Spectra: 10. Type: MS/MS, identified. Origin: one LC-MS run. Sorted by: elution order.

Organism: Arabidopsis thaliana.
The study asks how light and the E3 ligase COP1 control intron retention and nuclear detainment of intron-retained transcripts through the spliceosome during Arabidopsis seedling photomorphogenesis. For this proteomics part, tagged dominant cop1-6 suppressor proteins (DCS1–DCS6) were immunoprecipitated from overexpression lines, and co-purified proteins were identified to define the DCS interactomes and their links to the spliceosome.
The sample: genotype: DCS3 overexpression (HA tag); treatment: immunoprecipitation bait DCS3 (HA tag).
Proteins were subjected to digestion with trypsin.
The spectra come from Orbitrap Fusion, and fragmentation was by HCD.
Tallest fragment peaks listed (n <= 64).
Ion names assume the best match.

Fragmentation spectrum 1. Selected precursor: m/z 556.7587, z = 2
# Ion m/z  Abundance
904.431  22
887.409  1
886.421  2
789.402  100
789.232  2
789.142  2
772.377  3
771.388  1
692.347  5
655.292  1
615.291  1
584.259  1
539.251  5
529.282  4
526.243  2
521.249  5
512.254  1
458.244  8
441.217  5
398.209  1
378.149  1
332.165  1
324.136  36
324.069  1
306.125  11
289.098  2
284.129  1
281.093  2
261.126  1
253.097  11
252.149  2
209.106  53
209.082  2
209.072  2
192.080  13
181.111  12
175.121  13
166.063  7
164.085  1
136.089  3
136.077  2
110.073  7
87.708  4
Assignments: 175.121: y1 +R, 458.244: y4 +PAD, 529.282: y5 +A, 692.347: y6 +Y, 789.402: y7 +P, 904.431: y8 +D, 521.249: y9++ +H, 209.106: b2 +AH, 324.136: b3 +D, 584.259: b5 +PY, 655.292: b6 +A, 441.217: y4-NH3, 512.254: y5-NH3, 771.388: y7-H2O, 772.377: y7-NH3, 886.421: y8-H2O, 887.409: y8-NH3, 306.125: b3-H2O, 181.111: a2, 253.097: internal HD, 261.126: internal PY, 284.129: internal PAD, 332.165: internal PYA, 615.291: internal PYAPAD, 110.073: imm. H, 136.077: imm. Y
Assignment: AHDPYAPADR
Match confidence: 0.99
Mods: none
Mass error: -1.6 ppm
Precursor neutral mass: 1111.503 Da

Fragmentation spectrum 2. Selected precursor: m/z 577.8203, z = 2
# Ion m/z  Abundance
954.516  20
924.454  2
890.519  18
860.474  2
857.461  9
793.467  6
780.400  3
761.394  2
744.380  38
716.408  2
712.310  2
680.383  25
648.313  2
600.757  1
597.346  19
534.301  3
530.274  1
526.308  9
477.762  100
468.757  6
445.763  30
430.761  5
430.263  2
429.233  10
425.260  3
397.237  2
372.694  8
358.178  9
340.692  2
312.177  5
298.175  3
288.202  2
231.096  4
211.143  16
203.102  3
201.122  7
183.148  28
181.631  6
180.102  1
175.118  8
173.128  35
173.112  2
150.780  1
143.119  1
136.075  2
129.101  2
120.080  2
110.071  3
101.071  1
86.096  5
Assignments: 175.118: y1 +R, 312.177: y2 +H, 425.260: y3 +L, 526.308: y4 +T, 597.346: y5 +A, 744.380: y6 +M[Oxidation], 372.694: y6++, 857.461: y7 +I, 429.233: y7++, 954.516: y8 +P, 477.762: y8++, 534.301: y9++ +L, 201.122: b2 +SL, 298.175: b3 +P, 680.383: y6-CH4SO, 340.692: y6-CH4SO++, 793.467: y7-CH4SO, 397.237: y7-CH4SO++, 890.519: y8-CH4SO, 445.763: y8-CH4SO++, 468.757: y8-H2O++, 173.128: a2, 183.148: internal LP-CO, 211.143: internal LP, 358.178: internal PIM[Oxidation], 86.096: imm. L/I, 110.071: imm. H
Assignment: SLPIM[Oxidation]ATLHR
Match confidence: 0.99
Mods: oxidation on M5
Mass error: -1.5 ppm
Precursor neutral mass: 1153.626 Da

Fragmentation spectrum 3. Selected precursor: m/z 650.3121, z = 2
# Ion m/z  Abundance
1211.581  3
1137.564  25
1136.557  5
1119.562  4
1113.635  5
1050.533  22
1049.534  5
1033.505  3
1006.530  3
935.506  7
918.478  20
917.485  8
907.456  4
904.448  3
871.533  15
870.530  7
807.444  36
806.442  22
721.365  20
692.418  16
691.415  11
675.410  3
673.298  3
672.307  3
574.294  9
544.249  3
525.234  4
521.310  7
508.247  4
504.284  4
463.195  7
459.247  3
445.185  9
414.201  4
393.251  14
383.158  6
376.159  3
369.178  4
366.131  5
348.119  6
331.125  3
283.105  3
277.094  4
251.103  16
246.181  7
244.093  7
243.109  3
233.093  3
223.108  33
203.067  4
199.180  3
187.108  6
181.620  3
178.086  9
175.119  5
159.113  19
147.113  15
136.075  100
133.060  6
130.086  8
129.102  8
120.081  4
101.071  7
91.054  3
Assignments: 147.113: y1 +K, 246.181: y2 +V, 393.251: y3 +F, 521.310: y4 +Q, 691.415: y6 +GL, 806.442: y7 +N[Deamidated], 1049.534: y9 +DQ, 1136.557: y10 +S, 251.103: b2 +YS, 366.131: b3 +D, 129.102: y1-H2O, 130.086: y1-NH3, 504.284: y4-NH3, 233.093: b2-H2O, 348.119: b3-H2O, 223.108: a2, 203.067: internal SD, 244.093: internal DQ, 331.125: internal SDQ, 414.201: internal QN[Deamidated]GL, 101.071: imm. Q, 120.081: imm. F, 136.075: imm. Y
Assignment: YSDQN[Deamidated]GLQFVK
Match confidence: 0.99
Mods: deamidation on N5
Mass error: -3.6 ppm
Precursor neutral mass: 1298.610 Da

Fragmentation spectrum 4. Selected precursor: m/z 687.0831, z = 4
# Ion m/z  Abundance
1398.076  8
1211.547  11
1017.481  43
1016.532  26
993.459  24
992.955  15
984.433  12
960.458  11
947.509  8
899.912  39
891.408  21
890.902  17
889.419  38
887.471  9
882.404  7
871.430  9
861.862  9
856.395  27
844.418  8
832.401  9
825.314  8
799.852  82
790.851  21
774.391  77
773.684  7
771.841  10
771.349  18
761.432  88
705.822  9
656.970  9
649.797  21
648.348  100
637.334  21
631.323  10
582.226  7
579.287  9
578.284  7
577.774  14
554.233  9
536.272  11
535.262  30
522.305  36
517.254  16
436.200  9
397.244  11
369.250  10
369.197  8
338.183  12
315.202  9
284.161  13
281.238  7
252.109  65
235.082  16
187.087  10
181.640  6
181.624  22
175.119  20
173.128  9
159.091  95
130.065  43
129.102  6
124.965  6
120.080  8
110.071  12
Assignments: 175.119: y1 +R, 338.183: y2 +Y, 522.305: y4 +AL, 637.334: y5 +D, 774.391: y6 +H, 889.419: y7 +N[Deamidated], 960.458: y8 +A, 1017.481: y9 +G, 577.774: y10++ +H, 1211.547: y11 +G, 649.797: y12++ +S, 771.349: y14++ +NE, 799.852: y15++ +G, 856.395: y16++ +L, 899.912: y17++ +S, 992.955: y18++ +W, 252.109: b2 +NH, 436.200: b4 +PS, 535.262: b5 +V, 648.348: b6 +I, 761.432: b7 +I, 947.509: b8 +W, 790.851: y15-H2O++, 890.902: y17-H2O++, 891.408: y17-NH3++, 984.433: y18-NH3++, 235.082: b2-NH3, 517.254: b5-H2O, 631.323: b6-NH3, 1016.532: b9-H2O, 284.161: internal PSV, 397.244: internal PSVI, 110.071: imm. H, 159.091: imm. W, 993.459: y18++ M+1
Assignment: NHPSVIIWSLGNESGHGAN[Deamidated]HDALYR
Match confidence: 0.99
Mods: deamidation on N19
Mass error: -0.8 ppm
Precursor neutral mass: 2744.303 Da

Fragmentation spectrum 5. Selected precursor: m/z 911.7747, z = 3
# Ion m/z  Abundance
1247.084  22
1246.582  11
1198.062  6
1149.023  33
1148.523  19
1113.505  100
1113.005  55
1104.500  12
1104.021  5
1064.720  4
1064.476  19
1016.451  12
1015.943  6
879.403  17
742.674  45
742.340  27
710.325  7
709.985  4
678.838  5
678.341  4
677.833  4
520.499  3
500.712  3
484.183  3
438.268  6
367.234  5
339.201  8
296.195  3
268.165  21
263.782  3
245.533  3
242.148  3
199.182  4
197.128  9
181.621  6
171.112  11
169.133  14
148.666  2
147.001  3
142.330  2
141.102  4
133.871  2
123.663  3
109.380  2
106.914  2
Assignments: 678.341: y11++, 879.403: y15++, 1015.943: y18++ +SAD, 1064.476: y19++ +P, 1113.005: y20++ +P, 1148.523: y21++ +A, 1198.062: y22++ +V, 1246.582: y23++ +P, 171.112: b2 +VA, 242.148: b3 +A, 339.201: b4 +P, 438.268: b5 +V, 268.165: internal APV, 678.838: y11++ M+1, 1016.451: y18++ M+1, 1113.505: y20++ M+1, 1149.023: y21++ M+1, 1247.084: y23++ M+1
Assignment: VAAPVAPPSADSAEDREQLAESYGFR
Match confidence: 0.90
Mods: none
Mass error: -0.7 ppm
Precursor neutral mass: 2732.302 Da

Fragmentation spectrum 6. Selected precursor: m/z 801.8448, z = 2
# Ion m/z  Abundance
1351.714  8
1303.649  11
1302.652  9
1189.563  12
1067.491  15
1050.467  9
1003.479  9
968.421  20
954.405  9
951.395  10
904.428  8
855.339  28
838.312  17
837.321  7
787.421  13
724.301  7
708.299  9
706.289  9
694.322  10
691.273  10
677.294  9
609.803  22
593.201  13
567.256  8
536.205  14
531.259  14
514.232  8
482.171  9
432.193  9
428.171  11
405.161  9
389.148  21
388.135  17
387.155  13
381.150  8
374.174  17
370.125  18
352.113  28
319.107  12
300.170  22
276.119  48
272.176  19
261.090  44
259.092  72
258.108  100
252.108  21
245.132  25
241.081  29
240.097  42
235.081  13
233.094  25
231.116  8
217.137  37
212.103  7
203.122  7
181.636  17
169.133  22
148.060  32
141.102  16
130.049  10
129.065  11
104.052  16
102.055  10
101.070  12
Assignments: 148.060: y1 +E, 276.119: y2 +Q, 405.161: y3 +E, 536.205: y4 +M, 245.132: b2 +LM, 374.174: b3 +E, 708.299: b6 +YGN, 855.339: b7 +M[Oxidation], 968.421: b8 +L, 1067.491: b9 +V, 130.049: y1-H2O, 258.108: y2-H2O, 259.092: y2-NH3, 387.155: y3-H2O, 388.135: y3-NH3, 691.273: b6-NH3, 837.321: b7-H2O, 838.312: b7-NH3, 904.428: b8-CH4SO, 951.395: b8-NH3, 1050.467: b9-NH3, 217.137: a2, 203.122: internal VM-CO, 231.116: internal VM, 233.094: internal ME-CO, 261.090: internal ME, 319.107: internal GNM[Oxidation], 389.148: internal MEQ, 432.193: internal GNM[Oxidation]L, 482.171: internal YGNM[Oxidation], 101.070: imm. Q, 102.055: imm. E, 104.052: imm. M
Assignment: LMEYGNM[Oxidation]LVMEQE
Match confidence: 0.99
Mods: oxidation on M7
Mass error: -1.6 ppm
Precursor neutral mass: 1601.675 Da

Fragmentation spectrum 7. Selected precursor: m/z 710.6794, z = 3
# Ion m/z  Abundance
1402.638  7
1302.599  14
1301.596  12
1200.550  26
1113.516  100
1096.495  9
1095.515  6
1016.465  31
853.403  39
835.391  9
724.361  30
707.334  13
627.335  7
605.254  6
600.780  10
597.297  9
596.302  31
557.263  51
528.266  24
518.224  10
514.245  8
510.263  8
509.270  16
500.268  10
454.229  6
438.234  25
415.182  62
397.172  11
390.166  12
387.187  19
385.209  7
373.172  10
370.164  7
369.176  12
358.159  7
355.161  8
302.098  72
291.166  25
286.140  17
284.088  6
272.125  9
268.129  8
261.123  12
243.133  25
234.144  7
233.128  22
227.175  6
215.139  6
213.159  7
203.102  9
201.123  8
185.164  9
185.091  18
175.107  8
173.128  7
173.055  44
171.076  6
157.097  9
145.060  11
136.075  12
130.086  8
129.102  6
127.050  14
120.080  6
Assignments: 234.144: y2 +SK, 291.166: y3 +G, 438.234: y4 +F, 509.270: y5 +A, 596.302: y6 +S, 724.361: y7 +Q, 853.403: y8 +E, 1016.465: y9 +Y, 1113.516: y10 +P, 557.263: y10++, 1200.550: y11 +S, 600.780: y11++, 1301.596: y12 +T, 1402.638: y13 +T, 173.055: b2 +GD, 302.098: b3 +E, 415.182: b4 +L, 528.266: b5 +I, 627.335: b6 +V, 129.102: y1-H2O, 130.086: y1-NH3, 707.334: y7-NH3, 835.391: y8-H2O, 1095.515: y10-H2O, 1096.495: y10-NH3, 284.088: b3-H2O, 397.172: b4-H2O, 145.060: a2, 387.187: a4, 500.268: a5, 157.097: internal SP-CO, 173.128: internal VT-CO, 175.107: internal TT-CO, 185.091: internal SP, 185.164: internal IV-CO, 201.123: internal VT, 203.102: internal TT, 213.159: internal IV, 215.139: internal EL-CO, 227.175: internal LI, 233.128: internal PY-CO, 243.133: internal EL, 261.123: internal PY, 268.129: internal TSP-H2O, 286.140: internal TSP, 358.159: internal DEL, 390.166: internal PYE, 518.224: internal PYEQ, 605.254: internal PYEQS, 120.080: imm. F, 136.075: imm. Y, 1302.599: y12 M+1
Assignment: GDELIVTTTSPYEQSAFGSK
Match confidence: 0.99
Mods: none
Mass error: -0.0 ppm
Precursor neutral mass: 2129.016 Da

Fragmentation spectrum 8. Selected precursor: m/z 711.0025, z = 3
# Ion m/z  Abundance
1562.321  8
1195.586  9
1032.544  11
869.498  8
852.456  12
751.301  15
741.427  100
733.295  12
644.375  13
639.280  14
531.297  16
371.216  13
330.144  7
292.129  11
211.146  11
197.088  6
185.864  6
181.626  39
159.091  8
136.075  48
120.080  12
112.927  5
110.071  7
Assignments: 531.297: y5, 644.375: y6 +I, 741.427: y7 +P, 371.216: y7++, 869.498: y8 +Q, 1032.544: y9 +Y, 751.301: b7, 852.456: y8-NH3, 733.295: b7-H2O, 211.146: internal PI, 292.129: internal YQ, 639.280: internal PSYYQ, 120.080: imm. F, 136.075: imm. Y, 159.091: imm. W
Assignment: FDSGTGWPSYYQPIGNNVK selected as M+1
Match confidence: 0.90
Mods: none
Precursor neutral mass: 2129.986 Da (M+1 peak)

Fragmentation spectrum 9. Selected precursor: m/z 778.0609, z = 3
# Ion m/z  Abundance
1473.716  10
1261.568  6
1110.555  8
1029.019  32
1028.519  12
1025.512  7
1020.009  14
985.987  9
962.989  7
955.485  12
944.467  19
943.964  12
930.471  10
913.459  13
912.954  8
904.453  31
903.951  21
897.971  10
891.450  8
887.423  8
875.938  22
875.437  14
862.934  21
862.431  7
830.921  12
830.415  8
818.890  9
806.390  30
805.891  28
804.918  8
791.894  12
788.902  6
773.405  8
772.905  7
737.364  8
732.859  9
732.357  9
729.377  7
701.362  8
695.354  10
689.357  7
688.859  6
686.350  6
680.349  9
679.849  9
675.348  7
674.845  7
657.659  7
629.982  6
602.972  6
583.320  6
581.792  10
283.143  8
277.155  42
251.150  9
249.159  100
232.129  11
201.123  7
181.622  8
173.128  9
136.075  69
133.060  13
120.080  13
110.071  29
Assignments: 133.060: y1 +N, 232.129: y2 +V, 583.320: y5 +HLT, 1028.519: y18++, 277.155: b2 +LY, 818.890: b14++, 875.437: b15++ +L, 943.964: b16++ +H, 1020.009: y18-NH3++, 249.159: a2, 110.071: imm. H, 120.080: imm. F, 136.075: imm. Y, 875.938: b15++ M+1, 944.467: b16++ M+1
Assignment: LYFDSVGHYSRPDVLHLTVN
Match confidence: 0.85
Mods: none
Mass error: -1.7 ppm
Precursor neutral mass: 2331.161 Da

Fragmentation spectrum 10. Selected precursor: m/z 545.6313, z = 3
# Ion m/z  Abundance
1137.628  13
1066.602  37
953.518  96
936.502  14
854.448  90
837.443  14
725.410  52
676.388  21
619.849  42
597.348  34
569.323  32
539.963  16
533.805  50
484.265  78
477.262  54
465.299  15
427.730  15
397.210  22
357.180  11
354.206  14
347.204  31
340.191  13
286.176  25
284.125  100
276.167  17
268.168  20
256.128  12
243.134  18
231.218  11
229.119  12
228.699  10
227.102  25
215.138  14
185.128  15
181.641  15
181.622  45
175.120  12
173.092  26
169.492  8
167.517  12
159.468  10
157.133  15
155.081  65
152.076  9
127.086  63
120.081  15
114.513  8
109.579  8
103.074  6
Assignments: 175.120: y1 +R, 276.167: y2 +T, 347.204: y3 +A, 484.265: y4 +H, 597.348: y5 +L, 725.410: y6 +Q, 854.448: y7 +E, 427.730: y7++, 953.518: y8 +V, 477.262: y8++, 1066.602: y9 +I, 533.805: y9++, 1137.628: y10 +A, 569.323: y10++, 619.849: y11++ +T, 676.388: y12++ +L, 155.081: b2 +GP, 284.125: b3 +E, 397.210: b4 +L, 354.206: y6-H2O++, 936.502: y8-NH3, 127.086: a2, 256.128: a3, 539.963: prec-NH3+++, 157.133: internal AI-CO, 173.092: internal TA, 185.128: internal AI, 215.138: internal LT, 227.102: internal PE, 229.119: internal VE, 243.134: internal EL, 268.168: internal LTA-H2O, 286.176: internal LTA, 357.180: internal VEQ
Assignment: GPELTAIVEQLHATR
Match confidence: 0.99
Mods: none
Mass error: -4.1 ppm
Precursor neutral mass: 1633.872 Da